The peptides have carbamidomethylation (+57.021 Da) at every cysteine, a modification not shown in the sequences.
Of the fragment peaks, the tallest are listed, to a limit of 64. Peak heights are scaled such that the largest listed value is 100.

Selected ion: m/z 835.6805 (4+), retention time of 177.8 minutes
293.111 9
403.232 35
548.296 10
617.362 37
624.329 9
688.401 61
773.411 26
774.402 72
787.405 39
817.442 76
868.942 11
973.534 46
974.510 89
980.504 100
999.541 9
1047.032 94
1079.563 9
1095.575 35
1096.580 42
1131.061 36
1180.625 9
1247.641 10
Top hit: LFKEGSEVKEGQQLYQIDPAVYEATLANAK [fairly high, 90%]
Formula: C150H235N37O49
Calculated monoisotopic mass: 3338.7034 Da
Protein's organism: Pseudomonas putida
Measured neutral mass: 3338.693 Da
Residues whose order the peaks leave open: L1-L14, Q16-D18, T25-L26, A27-K30
Ions assigned: 403.23 is y4 | 617.36 is y6 | 688.40 is y7 | 817.44 is y8 | 980.50 is y9 | 1079.56 is y10 | 1247.64 is y12 | 624.33 is y12^2 | 787.41 is b14^2 | 868.94 is b15^2 | 1047.03 is b18^2 | 1095.58 is b19^2 | 1131.06 is b20^2 | 1180.63 is b21^2 | 293.11 is internal-YE

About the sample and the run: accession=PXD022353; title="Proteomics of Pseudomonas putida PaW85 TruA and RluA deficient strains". The biological source of the sample is Pseudomonas putida KT2440. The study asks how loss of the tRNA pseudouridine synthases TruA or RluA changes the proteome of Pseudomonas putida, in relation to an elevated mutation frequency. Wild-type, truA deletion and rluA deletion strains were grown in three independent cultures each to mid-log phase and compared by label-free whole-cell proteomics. The sample: strain: PaW85 (KT2440 isogenic); material: whole cells; genotype: rluA deletion; medium: M9 glucose + casamino acids; time: mid-log phase. The proteins were cleaved with trypsin. MS/MS acquired on LTQ Orbitrap XL.